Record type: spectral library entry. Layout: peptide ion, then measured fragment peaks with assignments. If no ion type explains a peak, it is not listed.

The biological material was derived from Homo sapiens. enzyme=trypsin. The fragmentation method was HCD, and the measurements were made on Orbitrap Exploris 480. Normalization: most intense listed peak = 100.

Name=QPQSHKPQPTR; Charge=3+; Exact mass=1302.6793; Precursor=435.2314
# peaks
110.071;31 = immonium H
158.092;7 = y(1)-NH3
175.118;19 = y(1)
197.103;4 = int. SH-CO
198.124;5 = a(2)
208.108;17 = b(2)-H2O
209.091;18 = b(2)-NH3
225.098;18 = int. SH
226.119;15 = b(2)
266.159;11 = int. HK
291.154;7 = y(5)-NH3^2
299.668;20 = y(5)^2
337.149;13 = b(3)-NH3
344.678;22 = b(6)-H2O^2
353.193;4 = int. SHK
355.204;4 = y(3)-H2O
356.190;9 = y(3)-NH3
363.716;10 = y(6)^2
373.218;52 = y(3)
392.547;4 = y(10)^3
423.201;4 = b(4)-H2O
429.229;21 = parent-H2O^3
429.560;31 = parent-NH3^3
432.245;6 = y(7)^2
475.763;9 = y(8)^2
481.251;4 = int. QSHK
484.250;6 = y(4)-NH3
501.278;10 = y(4)
530.782;5 = y(9)-H2O^2
531.277;11 = y(9)-NH3^2
539.785;4 = y(9)^2
560.255;8 = b(5)-H2O
581.305;4 = y(5)-NH3
598.329;100 = y(5)
688.347;10 = b(6)-H2O
689.341;9 = b(6)-NH3
726.425;11 = y(6)
Certainty: high, 99%

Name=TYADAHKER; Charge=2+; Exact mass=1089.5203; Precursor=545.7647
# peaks
110.071;13 = immonium H
112.087;3 = immonium R-NH3
136.076;17 = immonium Y
158.093;3 = y(1)-NH3
159.076;3 = int. AD-CO
175.118;29 = y(1)
187.071;3 = int. AD
209.103;2 = int. AH
237.123;100 = a(2)
258.108;3 = int. ADA
265.118;24 = b(2)
266.160;2 = int. HK
285.160;5 = y(4)^2
304.162;5 = y(2)
320.679;8 = y(5)^2
336.156;3 = b(3)
378.193;6 = y(6)^2
413.711;24 = y(7)^2
432.256;13 = y(3)
451.186;2 = b(4)
495.243;14 = y(8)^2
536.763;6 = parent-H2O^2
569.314;15 = y(4)
623.326;3 = y(5)-NH3
640.350;29 = y(5)
755.379;24 = y(6)
826.414;69 = y(7)
989.478;5 = y(8)
Certainty: high, 99%

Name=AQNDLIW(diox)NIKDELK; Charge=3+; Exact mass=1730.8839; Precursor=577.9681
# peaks
129.102;100 = y(1)-H2O
130.086;41 = y(1)-NH3
147.112;70 = y(1)
183.076;85 = b(2)-NH3
200.103;96 = b(2)
200.138;22 = int. NI-CO
201.124;23 = int. DL-CO
202.082;13 = int. ND-CO
228.134;11 = int. NI
229.117;11 = int. DL
230.077;62 = int. ND
242.185;10 = y(2)-H2O
260.196;45 = y(2)
343.159;75 = int. NDL
371.230;12 = y(3)-H2O
389.241;13 = y(3)
446.205;17 = int. IW(diox)N
486.254;11 = y(4)-H2O
504.265;30 = y(4)
539.279;20 = y(8)^2
595.823;34 = y(9)^2
632.361;41 = y(5)
652.366;22 = y(10)^2
709.879;15 = y(11)^2
745.442;18 = y(6)
766.900;12 = y(12)^2
859.487;37 = y(7)
1059.541;10 = y(8)-H2O
1060.531;36 = y(8)-NH3
1077.559;61 = y(8)
1190.632;30 = y(9)
Certainty: fairly high, 90%